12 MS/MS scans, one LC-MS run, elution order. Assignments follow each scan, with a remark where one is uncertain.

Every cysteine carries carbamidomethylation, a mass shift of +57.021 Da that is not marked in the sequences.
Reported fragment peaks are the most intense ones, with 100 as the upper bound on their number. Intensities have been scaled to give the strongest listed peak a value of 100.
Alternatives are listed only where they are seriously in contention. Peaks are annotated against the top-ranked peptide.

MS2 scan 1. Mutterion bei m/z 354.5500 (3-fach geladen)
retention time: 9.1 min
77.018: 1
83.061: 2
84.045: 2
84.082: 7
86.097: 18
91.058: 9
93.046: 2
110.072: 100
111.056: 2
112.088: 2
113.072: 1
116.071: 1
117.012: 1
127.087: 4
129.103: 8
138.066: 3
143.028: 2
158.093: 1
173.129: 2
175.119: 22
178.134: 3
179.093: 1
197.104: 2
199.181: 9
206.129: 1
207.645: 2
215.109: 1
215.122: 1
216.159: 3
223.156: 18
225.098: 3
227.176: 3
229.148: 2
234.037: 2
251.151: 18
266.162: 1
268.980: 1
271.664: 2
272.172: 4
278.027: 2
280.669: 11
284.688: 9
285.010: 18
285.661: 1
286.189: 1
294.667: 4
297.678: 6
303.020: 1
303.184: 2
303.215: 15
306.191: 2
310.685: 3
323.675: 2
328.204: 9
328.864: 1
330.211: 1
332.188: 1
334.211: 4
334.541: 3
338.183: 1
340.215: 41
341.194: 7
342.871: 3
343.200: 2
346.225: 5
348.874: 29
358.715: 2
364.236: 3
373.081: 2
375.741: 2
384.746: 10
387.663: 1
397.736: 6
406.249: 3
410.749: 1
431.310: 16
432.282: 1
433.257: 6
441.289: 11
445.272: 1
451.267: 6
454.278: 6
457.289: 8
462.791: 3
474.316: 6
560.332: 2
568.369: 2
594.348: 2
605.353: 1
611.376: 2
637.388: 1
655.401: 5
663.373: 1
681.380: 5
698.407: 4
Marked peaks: imm(K-NH3) at 84.082, imm(L/I) at 86.097, imm(H) at 110.072, imm(R-NH3) at 112.088, y1-NH3 at 158.093, y1 at 175.119, SH-CO internal at 197.104, LL-CO internal at 199.181, a2 at 223.156, SH internal at 225.098, LL internal at 227.176, y3-NH3++ at 229.148, b2 at 251.151, b5-H2O++ at 285.661, y2-NH3 at 286.189, b5++ at 294.667, y4-NH3++ at 297.678, y2 at 303.215, y4++ at 306.191, LSH internal at 338.183, y5-NH3++ at 341.194, b3-H2O at 346.225, parent-NH3+++ at 348.874, b3 at 364.236, y6-NH3++ at 397.736, y6++ at 406.249, b4-H2O at 433.257, b4 at 451.267, y7-NH3++ at 454.278, y3-NH3 at 457.289, y7++ at 462.791, y3 at 474.316, y4-NH3 at 594.348, y4 at 611.376, y5-NH3 at 681.380, y5 at 698.407
Proposed peptide: HLLSHK(+43.01)KR, fairly high, 85%; alternatively something else, very low, 15%
Elemental formula: C46H80N18O11
Precursor error: +2.6 ppm
Explained intensity: 59%

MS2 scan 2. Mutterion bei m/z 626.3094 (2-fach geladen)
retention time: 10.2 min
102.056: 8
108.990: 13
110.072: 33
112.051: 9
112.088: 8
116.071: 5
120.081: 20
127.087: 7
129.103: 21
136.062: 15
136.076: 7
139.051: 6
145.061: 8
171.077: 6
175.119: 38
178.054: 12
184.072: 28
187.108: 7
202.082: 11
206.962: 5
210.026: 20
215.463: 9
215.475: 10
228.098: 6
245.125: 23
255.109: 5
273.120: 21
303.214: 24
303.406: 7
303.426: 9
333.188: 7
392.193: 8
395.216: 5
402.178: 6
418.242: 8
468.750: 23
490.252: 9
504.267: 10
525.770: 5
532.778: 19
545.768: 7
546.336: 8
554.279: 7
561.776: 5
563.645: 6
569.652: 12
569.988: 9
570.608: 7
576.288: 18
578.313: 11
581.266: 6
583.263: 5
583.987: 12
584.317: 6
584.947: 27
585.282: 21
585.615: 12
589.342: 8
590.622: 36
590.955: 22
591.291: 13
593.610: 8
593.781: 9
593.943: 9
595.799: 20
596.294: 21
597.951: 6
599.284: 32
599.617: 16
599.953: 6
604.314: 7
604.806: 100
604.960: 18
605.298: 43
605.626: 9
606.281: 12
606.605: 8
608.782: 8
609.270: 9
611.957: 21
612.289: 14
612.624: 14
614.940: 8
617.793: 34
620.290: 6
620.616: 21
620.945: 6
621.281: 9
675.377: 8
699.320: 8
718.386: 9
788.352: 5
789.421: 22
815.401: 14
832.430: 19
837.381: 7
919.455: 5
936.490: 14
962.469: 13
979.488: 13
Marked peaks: imm(E) at 102.056, imm(R-NH3) at 112.088, imm(F) at 120.081, y1-H2O at 129.103, b2 at 145.061, b3-H2O at 184.072, b3 at 202.082, a4 at 245.125, b4-H2O at 255.109, b4 at 273.120, y2 at 303.214, b5-H2O at 402.178, y3 at 418.242, y7++ at 490.252, y8++ at 525.770, y9-NH3++ at 545.768, y9++ at 554.279, y4 at 589.342, parent-NH3++ at 617.793, y5 at 718.386, y6-NH3 at 815.401, y6 at 832.430, y7-NH3 at 962.469, y7 at 979.488
Proposed peptide: GSGAFNEK(+43.01)DRK, fairly high, 85%; alternatively something else, very low, 15%
Elemental formula: C51H82N18O19
Precursor error: +3.1 ppm
Explained intensity: 24%

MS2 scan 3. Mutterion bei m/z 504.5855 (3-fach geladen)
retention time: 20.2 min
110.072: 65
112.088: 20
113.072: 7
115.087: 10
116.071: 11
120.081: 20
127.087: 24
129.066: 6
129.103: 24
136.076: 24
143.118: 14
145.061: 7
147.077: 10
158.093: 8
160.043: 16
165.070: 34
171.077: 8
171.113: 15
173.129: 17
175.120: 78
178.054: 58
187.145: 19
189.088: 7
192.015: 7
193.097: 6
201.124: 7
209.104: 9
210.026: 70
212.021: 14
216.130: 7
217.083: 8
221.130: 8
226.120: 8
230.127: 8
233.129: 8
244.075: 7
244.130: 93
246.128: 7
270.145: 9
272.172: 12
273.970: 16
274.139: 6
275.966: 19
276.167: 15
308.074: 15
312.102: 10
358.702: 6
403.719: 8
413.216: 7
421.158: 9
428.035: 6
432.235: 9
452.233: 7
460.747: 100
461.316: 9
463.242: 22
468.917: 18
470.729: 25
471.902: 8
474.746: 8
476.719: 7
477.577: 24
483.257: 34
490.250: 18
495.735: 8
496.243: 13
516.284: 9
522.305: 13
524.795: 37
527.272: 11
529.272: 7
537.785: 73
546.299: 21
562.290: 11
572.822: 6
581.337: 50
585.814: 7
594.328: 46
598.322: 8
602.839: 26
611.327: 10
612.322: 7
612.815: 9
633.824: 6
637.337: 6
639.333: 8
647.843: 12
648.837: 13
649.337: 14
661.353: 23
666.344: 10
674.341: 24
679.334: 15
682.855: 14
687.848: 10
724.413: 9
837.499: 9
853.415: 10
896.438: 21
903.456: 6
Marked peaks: imm(H) at 110.072, imm(R-NH3) at 112.088, imm(F) at 120.081, y1-NH3 at 158.093, y1 at 175.120, b2-CH4SO at 244.075, b2 at 308.074, y5++ at 358.702, b3 at 421.158, y6++ at 432.235, y7-NH3++ at 452.233, y7++ at 460.747, y8-NH3++ at 537.785, y8++ at 546.299, y9-NH3++ at 594.328, y4-NH3 at 598.322, y9++ at 602.839, y10-NH3++ at 674.341, y10++ at 682.855, y7-NH3 at 903.456
Proposed peptide: M(+15.99)CLK(+43.01)GFTFHRR, fairly high, 90%
Elemental formula: C65H102N22O16S2
Precursor error: +4.0 ppm
Explained intensity: 32%

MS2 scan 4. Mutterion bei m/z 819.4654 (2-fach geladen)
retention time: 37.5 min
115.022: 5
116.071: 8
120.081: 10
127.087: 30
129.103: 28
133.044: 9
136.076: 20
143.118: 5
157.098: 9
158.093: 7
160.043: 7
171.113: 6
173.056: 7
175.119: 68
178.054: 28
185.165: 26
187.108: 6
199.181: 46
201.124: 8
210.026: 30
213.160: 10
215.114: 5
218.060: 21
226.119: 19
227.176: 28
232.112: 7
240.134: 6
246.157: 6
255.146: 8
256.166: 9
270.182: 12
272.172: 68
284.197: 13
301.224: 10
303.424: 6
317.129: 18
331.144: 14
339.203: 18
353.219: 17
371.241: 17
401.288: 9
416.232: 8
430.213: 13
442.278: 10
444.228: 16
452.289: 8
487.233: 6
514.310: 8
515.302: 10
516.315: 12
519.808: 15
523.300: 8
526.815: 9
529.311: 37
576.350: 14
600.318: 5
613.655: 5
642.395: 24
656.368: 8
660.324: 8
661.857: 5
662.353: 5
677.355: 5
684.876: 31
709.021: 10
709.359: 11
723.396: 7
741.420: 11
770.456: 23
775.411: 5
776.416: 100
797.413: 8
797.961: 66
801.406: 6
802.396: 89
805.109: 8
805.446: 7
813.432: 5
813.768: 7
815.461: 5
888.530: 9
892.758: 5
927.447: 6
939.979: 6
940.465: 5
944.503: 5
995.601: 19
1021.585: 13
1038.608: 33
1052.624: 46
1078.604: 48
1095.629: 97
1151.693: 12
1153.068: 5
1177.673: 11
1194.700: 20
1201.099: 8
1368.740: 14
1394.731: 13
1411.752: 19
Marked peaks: -
Proposed peptide: unknown

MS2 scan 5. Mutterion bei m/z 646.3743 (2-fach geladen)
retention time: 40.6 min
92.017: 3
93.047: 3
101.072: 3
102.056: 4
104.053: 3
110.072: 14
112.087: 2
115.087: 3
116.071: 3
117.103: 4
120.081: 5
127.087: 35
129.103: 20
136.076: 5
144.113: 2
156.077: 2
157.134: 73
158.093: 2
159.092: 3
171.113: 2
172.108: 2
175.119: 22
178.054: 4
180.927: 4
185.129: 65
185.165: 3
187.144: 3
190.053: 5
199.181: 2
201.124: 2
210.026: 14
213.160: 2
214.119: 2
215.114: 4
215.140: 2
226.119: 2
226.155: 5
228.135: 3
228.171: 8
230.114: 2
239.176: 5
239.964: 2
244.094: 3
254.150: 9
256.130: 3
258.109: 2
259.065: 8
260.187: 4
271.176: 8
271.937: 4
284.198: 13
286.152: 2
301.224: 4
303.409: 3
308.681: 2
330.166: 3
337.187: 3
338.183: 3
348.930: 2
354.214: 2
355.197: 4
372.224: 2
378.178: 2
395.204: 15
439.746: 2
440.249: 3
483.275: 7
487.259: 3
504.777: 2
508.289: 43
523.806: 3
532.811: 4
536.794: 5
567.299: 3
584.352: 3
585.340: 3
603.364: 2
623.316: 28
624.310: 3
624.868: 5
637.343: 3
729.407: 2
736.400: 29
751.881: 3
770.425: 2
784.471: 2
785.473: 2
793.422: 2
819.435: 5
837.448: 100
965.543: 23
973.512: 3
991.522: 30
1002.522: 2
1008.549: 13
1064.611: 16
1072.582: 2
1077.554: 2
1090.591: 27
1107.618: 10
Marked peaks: imm(R-NH3) at 112.087, imm(Y) at 136.076, a2 at 157.134, y1-NH3 at 158.093, LG internal at 171.113, y1 at 175.119, b2 at 185.129, IV-CO internal at 185.165, TL-CO internal at 187.144, IV internal at 213.160, TL internal at 215.140, VK(+43.01) internal at 271.176, b3 at 284.198, TLD internal at 330.166, y2 at 338.183, VK(+43.01)T-H2O internal at 354.214, VK(+43.01)T internal at 372.224, y3-NH3 at 378.178, y3 at 395.204, y8++ at 504.777, y4 at 508.289, y5 at 623.316, y6 at 736.400, y7-H2O at 819.435, y7 at 837.448, y8-NH3 at 991.522, y8 at 1008.549, y9-NH3 at 1090.591, y9 at 1107.618
Proposed peptide: AIVK(+43.01)TLDLGYR, fairly high, 90%
Elemental formula: C58H98N16O17
Precursor error: +3.5 ppm
Explained intensity: 60%

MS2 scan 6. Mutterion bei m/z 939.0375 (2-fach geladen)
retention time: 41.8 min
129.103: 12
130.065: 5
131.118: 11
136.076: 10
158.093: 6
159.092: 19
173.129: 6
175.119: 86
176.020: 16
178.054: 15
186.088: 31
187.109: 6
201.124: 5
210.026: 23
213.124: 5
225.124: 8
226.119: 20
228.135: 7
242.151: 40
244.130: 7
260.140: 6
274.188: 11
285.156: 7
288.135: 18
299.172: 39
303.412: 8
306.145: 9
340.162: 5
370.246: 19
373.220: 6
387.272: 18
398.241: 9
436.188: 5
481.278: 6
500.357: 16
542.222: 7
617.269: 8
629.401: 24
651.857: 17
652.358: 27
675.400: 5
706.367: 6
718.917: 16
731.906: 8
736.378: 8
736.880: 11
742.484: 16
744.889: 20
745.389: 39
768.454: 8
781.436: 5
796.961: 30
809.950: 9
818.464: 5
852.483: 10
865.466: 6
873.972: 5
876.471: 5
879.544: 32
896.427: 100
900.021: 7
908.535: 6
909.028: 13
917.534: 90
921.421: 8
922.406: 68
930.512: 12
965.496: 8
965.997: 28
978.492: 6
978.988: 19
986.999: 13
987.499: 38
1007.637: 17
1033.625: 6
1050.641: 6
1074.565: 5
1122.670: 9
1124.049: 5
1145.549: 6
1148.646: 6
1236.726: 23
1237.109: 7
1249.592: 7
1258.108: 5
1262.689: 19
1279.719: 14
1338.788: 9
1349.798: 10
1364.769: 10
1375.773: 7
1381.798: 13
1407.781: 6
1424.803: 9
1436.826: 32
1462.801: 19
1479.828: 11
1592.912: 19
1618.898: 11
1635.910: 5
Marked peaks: -
Proposed peptide: no reliable match

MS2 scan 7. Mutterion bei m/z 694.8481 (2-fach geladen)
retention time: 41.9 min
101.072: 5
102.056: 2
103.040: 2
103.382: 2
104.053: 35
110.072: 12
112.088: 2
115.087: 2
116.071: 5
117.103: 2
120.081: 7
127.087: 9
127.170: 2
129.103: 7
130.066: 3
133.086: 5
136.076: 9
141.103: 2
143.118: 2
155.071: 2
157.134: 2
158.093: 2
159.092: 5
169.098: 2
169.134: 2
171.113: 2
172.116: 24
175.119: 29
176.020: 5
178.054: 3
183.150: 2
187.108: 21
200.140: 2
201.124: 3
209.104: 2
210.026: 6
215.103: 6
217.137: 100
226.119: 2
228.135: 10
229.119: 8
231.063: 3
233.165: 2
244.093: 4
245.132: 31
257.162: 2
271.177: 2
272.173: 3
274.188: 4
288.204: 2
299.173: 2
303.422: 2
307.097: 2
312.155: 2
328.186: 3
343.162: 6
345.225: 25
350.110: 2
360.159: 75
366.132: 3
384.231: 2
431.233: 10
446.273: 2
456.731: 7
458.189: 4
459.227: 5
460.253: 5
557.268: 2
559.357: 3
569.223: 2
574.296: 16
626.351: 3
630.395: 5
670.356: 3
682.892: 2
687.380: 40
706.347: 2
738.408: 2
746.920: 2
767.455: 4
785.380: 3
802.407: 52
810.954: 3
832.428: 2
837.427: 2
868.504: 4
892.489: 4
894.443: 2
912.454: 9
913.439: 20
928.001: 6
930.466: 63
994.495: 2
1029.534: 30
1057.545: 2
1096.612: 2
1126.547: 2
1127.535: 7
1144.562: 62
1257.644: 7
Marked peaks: imm(Q) at 101.072, imm(M) at 104.053, imm(R-NH3) at 112.088, AV-CO internal at 143.118, y1-NH3 at 158.093, AV internal at 171.113, y1 at 175.119, DV-CO internal at 187.108, VQ-CO internal at 200.140, LD-CO internal at 201.124, DV internal at 215.103, a2 at 217.137, VQ internal at 228.135, LD internal at 229.119, QD internal at 244.093, b2 at 245.132, y2-NH3 at 257.162, y2 at 274.188, LDV internal at 328.186, DVQ internal at 343.162, y3 at 345.225, b3 at 360.159, a4 at 431.233, y8-H2O++ at 456.731, DVQD internal at 458.189, b4 at 459.227, y4 at 460.253, y5-NH3 at 557.268, y5 at 574.296, y6-NH3 at 670.356, y6 at 687.380, y7-NH3 at 785.380, y7 at 802.407, y8-H2O at 912.454, y8-NH3 at 913.439, y8 at 930.466, y9 at 1029.534, y10-H2O at 1126.547, y10-NH3 at 1127.535, y10 at 1144.562, y11 at 1257.644
Proposed peptide: MLDVQDLNDAVR, high, 99%
Elemental formula: C57H97N17O21S
Precursor error: +3.7 ppm
Explained intensity: 78%

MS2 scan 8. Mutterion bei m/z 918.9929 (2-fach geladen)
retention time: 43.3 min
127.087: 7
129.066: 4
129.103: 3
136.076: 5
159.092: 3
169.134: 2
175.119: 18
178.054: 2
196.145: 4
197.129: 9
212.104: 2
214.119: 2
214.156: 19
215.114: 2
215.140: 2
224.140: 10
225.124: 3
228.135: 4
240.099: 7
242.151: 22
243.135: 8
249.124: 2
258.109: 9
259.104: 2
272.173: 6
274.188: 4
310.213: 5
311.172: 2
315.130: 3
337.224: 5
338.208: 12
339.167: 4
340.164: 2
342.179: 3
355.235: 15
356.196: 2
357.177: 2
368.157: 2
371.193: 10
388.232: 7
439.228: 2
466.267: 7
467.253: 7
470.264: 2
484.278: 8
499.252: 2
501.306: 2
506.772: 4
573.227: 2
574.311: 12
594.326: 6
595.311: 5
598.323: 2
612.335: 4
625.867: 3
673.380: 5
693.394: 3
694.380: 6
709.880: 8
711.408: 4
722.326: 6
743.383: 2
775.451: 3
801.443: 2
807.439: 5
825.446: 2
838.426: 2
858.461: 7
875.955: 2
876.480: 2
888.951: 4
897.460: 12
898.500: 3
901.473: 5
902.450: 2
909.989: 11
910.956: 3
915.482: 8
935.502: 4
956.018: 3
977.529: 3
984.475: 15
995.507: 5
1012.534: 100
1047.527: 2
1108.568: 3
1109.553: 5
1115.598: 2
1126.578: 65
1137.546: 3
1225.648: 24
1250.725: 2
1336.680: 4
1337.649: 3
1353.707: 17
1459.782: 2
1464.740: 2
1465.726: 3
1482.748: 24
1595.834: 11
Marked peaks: imm(W) at 159.092, y1 at 175.119, NP internal at 212.104, VN internal at 214.119, a2 at 214.156, IE-CO internal at 215.140, b2-H2O at 224.140, b2-NH3 at 225.124, QV internal at 228.135, EQ-H2O internal at 240.099, b2 at 242.151, IE internal at 243.135, EQ internal at 258.109, y2 at 274.188, VNP internal at 311.172, b3-H2O at 337.224, b3-NH3 at 338.208, EQV-H2O internal at 339.167, PGGQ internal at 340.164, QVN internal at 342.179, b3 at 355.235, EQV internal at 357.177, IEQ internal at 371.193, y3 at 388.232, QVNP internal at 439.228, b4-H2O at 466.267, b4-NH3 at 467.253, IEQV internal at 470.264, b4 at 484.278, y9++ at 506.772, y4 at 574.311, b5-H2O at 594.326, b5-NH3 at 595.311, b5 at 612.335, y5 at 673.380, b6-H2O at 693.394, b6-NH3 at 694.380, b6 at 711.408, y6 at 801.443, b7-H2O at 807.439, b7 at 825.446, y7 at 858.461, parent-H2O++ at 909.989, y8 at 915.482, y9-NH3 at 995.507, y9 at 1012.534, y10-NH3 at 1109.553, y10 at 1126.578, y11 at 1225.648, y12-NH3 at 1336.680, y12 at 1353.707, y13-H2O at 1464.740, y13-NH3 at 1465.726, y13 at 1482.748, y14 at 1595.834
Proposed peptide: QLIEQVNPGGQVWNVR, high, 99%
Elemental formula: C81H129N25O24
Precursor error: +3.8 ppm
Explained intensity: 77%

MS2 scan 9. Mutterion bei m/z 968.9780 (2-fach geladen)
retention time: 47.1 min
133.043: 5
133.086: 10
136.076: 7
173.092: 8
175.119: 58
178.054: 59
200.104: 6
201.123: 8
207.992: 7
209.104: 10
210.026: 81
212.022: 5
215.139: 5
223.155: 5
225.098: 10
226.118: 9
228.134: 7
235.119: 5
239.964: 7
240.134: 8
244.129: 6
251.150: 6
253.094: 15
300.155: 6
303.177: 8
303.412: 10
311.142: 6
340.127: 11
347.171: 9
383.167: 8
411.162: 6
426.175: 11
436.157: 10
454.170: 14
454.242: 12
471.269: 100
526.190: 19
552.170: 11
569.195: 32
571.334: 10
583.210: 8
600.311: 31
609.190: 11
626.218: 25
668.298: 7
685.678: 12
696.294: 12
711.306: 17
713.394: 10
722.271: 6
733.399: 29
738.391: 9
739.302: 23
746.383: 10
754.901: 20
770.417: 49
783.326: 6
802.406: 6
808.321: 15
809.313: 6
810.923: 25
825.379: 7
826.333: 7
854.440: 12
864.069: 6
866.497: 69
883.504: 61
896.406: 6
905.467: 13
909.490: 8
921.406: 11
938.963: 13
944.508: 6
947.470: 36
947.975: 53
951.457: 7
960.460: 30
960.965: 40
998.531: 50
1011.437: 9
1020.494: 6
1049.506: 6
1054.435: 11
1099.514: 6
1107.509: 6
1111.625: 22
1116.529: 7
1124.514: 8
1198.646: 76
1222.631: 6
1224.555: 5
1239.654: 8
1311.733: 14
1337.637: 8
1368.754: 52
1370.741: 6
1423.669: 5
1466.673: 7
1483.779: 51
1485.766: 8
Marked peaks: y1 at 175.119, AQ internal at 200.104, LS internal at 201.123, SH internal at 225.098, GIE internal at 300.155, y2 at 303.177, y4-NH3 at 454.242, y4 at 471.269, b5-NH3 at 552.170, b5 at 569.195, y5 at 600.311, b6-NH3 at 609.190, b6 at 626.218, a7 at 711.306, y6 at 713.394, b7-NH3 at 722.271, b7 at 739.302, y7 at 770.417, b8-H2O at 808.321, b8-NH3 at 809.313, b8 at 826.333, y8 at 883.504, b9-H2O at 921.406, parent-NH3++ at 960.460, parent-NH3++ 13C at 960.965, y9 at 998.531, y10 at 1111.625, y11 at 1198.646, b12 at 1224.555, y12 at 1311.733, b13 at 1337.637, y13 at 1368.754, b14 at 1466.673
Proposed peptide: GE(+43.99)SHNGLSIDLGIEPAQR, medium, 70%; alternatively something else, very low, 30%

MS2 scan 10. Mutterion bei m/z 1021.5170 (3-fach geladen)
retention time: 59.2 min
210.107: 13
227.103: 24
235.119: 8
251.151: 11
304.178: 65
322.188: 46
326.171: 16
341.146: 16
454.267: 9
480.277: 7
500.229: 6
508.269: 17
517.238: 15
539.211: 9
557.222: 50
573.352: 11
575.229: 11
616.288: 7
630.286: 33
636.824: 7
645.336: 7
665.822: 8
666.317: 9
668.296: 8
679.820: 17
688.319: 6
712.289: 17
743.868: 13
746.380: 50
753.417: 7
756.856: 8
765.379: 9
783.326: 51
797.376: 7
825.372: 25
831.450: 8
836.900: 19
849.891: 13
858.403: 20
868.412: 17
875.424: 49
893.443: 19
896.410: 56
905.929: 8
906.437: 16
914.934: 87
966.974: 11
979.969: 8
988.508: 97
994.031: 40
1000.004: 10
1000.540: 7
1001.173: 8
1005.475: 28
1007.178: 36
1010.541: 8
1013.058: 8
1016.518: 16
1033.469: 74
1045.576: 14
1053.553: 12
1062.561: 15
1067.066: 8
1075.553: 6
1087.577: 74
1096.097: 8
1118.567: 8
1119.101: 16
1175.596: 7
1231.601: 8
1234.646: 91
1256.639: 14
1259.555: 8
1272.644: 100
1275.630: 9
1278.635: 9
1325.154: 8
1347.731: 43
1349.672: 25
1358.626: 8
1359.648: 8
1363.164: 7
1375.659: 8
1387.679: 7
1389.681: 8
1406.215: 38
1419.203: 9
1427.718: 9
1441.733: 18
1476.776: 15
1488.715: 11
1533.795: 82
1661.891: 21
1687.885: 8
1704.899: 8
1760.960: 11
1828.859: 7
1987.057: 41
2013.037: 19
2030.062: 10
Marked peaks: PE internal at 227.103, HP internal at 235.119, IH internal at 251.151, b3-H2O at 304.178, b3 at 322.188, PEV internal at 326.171, b4 at 508.269, b8++ at 517.238, LWCD internal at 575.229, b10++ at 630.286, y7 at 645.336, b5 at 668.296, b11++ at 679.820, y8 at 746.380, b12-NH3++ at 756.856, b12++ at 765.379, b6 at 783.326, b14-NH3++ at 849.891, b14++ at 858.403, a7 at 868.412, y9 at 875.424, b7 at 896.410, b15-NH3++ at 906.437, b16-NH3++ at 979.969, y10 at 988.508, a8 at 1005.475, b8 at 1033.469, y20-NH3++ at 1075.553, y11 at 1087.577, y12 at 1234.646, b10 at 1259.555, y13 at 1347.731, b11 at 1358.626, y25-NH3++ at 1419.203, y25++ at 1427.718, y14 at 1476.776, y15 at 1533.795, y16 at 1704.899, y19-NH3 at 2013.037, y19 at 2030.062
Proposed peptide: HALWCDIHPEVK(+43.01)GELFVIETRGEIGGG, fairly high, 90%
Elemental formula: C136H208N38O41S
Precursor error: +6.9 ppm
Explained intensity: 54%

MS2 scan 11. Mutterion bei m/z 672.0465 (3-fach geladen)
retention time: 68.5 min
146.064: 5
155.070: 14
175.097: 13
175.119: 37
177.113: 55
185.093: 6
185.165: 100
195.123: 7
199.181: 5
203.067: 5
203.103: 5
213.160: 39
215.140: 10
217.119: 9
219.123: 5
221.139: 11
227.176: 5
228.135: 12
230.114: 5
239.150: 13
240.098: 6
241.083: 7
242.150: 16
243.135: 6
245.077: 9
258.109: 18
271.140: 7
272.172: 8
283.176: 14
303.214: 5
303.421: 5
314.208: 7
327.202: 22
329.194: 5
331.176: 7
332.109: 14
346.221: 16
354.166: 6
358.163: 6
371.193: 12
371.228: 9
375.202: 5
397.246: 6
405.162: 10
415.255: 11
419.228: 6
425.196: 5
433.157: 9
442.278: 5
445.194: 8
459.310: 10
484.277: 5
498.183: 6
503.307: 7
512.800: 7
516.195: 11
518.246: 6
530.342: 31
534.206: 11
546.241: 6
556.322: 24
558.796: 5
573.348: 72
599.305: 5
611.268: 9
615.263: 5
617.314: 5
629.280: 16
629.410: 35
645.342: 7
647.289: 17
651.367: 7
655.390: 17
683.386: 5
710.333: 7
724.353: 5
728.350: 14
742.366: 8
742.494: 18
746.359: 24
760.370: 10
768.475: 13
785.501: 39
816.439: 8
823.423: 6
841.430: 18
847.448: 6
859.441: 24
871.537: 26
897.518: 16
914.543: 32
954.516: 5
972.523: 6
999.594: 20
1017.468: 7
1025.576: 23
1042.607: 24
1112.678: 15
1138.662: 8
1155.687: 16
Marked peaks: y1 at 175.119, TT-H2O internal at 185.093, a2 at 185.165, IL-CO internal at 199.181, SD internal at 203.067, TT internal at 203.103, b2 at 213.160, IT internal at 215.140, IL internal at 227.176, NL internal at 228.135, QE-CO internal at 230.114, QE-H2O internal at 240.098, LQ internal at 242.150, EI internal at 243.135, DE internal at 245.077, QE internal at 258.109, b3 at 314.208, LVN internal at 327.202, y2-NH3 at 329.194, SDE internal at 332.109, y2 at 346.221, DEI internal at 358.163, LQE internal at 371.193, b4-H2O at 397.246, TTSD internal at 405.162, b4 at 415.255, TSDE internal at 433.157, y3-NH3 at 442.278, SDEI internal at 445.194, b5-H2O at 484.277, y8-H2O++ at 512.800, y4-NH3 at 556.322, y4 at 573.348, b6-H2O at 599.305, b6 at 617.314, y5-NH3 at 655.390, b7-H2O at 728.350, b7 at 746.359, y6-NH3 at 768.475, y6 at 785.501, b8-H2O at 841.430, b8 at 859.441, y7-NH3 at 897.518, y7 at 914.543, b9-H2O at 954.516, b9 at 972.523, y8-NH3 at 1025.576, y8 at 1042.607, y9-NH3 at 1138.662, y9 at 1155.687
Proposed peptide: VITTSDEILQELVNLK(+43.01)R, fairly high, 90%
Elemental formula: C87H152N24O30
Precursor error: +3.5 ppm
Explained intensity: 60%

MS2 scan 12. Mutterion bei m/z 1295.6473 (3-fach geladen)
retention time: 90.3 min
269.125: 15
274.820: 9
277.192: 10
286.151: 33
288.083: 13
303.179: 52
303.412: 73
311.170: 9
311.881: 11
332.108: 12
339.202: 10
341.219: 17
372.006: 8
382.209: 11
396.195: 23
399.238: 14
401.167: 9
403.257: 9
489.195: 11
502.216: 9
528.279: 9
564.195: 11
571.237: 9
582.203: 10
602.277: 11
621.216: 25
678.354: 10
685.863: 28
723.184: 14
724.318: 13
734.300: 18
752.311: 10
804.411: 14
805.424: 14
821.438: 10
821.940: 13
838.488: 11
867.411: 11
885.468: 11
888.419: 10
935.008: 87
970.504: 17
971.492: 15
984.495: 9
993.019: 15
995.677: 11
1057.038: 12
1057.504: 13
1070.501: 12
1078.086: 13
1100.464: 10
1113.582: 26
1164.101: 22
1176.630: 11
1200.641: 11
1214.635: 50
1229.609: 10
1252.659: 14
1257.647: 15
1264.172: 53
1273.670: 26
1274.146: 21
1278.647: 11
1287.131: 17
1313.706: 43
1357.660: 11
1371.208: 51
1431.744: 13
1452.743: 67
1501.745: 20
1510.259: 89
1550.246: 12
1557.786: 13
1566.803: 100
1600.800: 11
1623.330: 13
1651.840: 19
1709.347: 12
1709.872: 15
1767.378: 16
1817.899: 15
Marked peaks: y3-NH3 at 286.151, DDG internal at 288.083, y3 at 303.179, TDD internal at 332.108, DDGL internal at 401.167, b5-H2O at 564.195, b5 at 582.203, b6-H2O at 621.216, y12++ at 685.863, a7 at 724.318, b7-H2O at 734.300, b7 at 752.311, y7 at 804.411, y15++ at 821.438, y15++ 13C at 821.940, y16++ at 885.468, y17++ at 935.008, y19++ at 1057.038, y20++ at 1113.582, y21++ at 1164.101, y22++ at 1214.635, y23++ at 1264.172, y11 at 1273.670, y24++ at 1313.706, y25++ at 1371.208, y26++ at 1452.743, y27-NH3++ at 1501.745, y27++ at 1510.259, y28-H2O++ at 1557.786, y28++ at 1566.803, y29++ at 1623.330, y30++ at 1651.840, y31++ at 1709.347
Proposed peptide: SYTDDGLLDYDVVTTLEDVQTGLPLLQDVMRDGAR with an M+1 precursor, high, 99%
Elemental formula: C167H267N43O61S
Explained intensity: 60%

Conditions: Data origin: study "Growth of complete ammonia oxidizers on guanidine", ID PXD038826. The sample was obtained from Candidatus Nitrospira inopinata. Enzymatic digestion was performed using trypsin. The instrument in this experiment was Q Exactive HF; ions were fragmented by HCD.